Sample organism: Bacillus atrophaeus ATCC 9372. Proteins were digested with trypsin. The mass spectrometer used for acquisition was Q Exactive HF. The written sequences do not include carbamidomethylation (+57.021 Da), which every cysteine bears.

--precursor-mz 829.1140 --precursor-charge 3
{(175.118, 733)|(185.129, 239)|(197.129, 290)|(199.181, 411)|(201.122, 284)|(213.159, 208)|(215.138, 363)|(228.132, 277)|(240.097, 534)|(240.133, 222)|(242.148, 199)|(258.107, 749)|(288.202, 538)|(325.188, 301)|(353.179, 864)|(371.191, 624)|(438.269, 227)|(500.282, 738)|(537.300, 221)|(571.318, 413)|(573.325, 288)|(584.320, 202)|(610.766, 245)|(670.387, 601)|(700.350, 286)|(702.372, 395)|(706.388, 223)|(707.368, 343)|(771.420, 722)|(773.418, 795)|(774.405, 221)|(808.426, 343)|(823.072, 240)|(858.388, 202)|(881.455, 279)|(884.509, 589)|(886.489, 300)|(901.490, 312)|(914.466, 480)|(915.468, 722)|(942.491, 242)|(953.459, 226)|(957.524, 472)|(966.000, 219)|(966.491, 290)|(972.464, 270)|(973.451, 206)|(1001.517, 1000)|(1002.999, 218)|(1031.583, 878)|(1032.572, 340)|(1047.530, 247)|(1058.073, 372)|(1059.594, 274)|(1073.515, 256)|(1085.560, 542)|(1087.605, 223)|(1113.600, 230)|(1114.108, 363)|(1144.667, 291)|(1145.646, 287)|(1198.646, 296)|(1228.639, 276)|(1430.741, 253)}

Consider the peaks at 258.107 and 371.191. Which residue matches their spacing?
Difference 113.084, in line with leucine or isoleucine (L/I) (residue mass 113.084).

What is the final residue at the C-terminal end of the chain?
R, arginine.

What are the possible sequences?
EQLIAEGVDEEKIFLTGIPIDR, probability 0.99

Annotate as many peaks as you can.
175.12,y1
240.10,b2-H2O
258.11,b2
353.18,b3-H2O
371.19,b3
500.28,y4
537.30,b5-H2O
670.39,y6
884.51,y8
901.49,y16^2
966.00,y17^2
1001.52,y18^2
1031.58,y9
1058.07,y19^2
1144.67,y10

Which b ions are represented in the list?
b2 and b3.